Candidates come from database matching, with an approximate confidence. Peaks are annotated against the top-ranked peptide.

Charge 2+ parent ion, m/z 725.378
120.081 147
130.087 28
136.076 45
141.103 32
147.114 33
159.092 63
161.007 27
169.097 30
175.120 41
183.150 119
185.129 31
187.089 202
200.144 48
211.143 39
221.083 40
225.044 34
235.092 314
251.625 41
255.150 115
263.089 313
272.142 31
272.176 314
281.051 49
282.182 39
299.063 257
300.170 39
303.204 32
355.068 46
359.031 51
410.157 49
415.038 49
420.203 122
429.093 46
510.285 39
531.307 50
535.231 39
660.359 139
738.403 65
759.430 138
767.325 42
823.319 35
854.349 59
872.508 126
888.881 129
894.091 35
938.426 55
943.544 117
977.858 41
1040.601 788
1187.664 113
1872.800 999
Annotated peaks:
ion	m/z
y10	1040.601
a2	235.092
b2	263.089
imm F	120.081
y6	660.359
y7	759.430
y8	872.508
y9	943.544
y11	1187.664
y5	531.307
b3	410.157
internal PAL	282.182
y1	147.114
internal PA-CO	141.103
y3	303.204
internal AL	185.129
internal PA	169.097
y1-NH3	130.087
Candidate sequences:
  MMFPALVEIDGVK	0.99
Modified residues: none | Intensity explained: 43% | Backbone bonds with an ion: 9 of 12 | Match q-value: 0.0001 | Species: Trichoplusia ni | Neutral mass: 1448.741 Da

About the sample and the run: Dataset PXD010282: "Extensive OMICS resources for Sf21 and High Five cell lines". Organisms in this study: Spodoptera frugiperda and Trichoplusia ni. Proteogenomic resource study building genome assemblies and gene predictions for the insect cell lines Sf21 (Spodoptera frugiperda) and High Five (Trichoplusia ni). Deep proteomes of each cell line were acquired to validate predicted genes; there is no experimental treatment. The sample: strain: High Five; material: cells; extract: tryptic peptides, high pH reversed-phase prefractionated; method: MaxQuant Andromeda peak list, HCD FTMS. Peptides were generated by digestion with trypsin. Charge deconvolution was applied to those fragments whose charge was readable.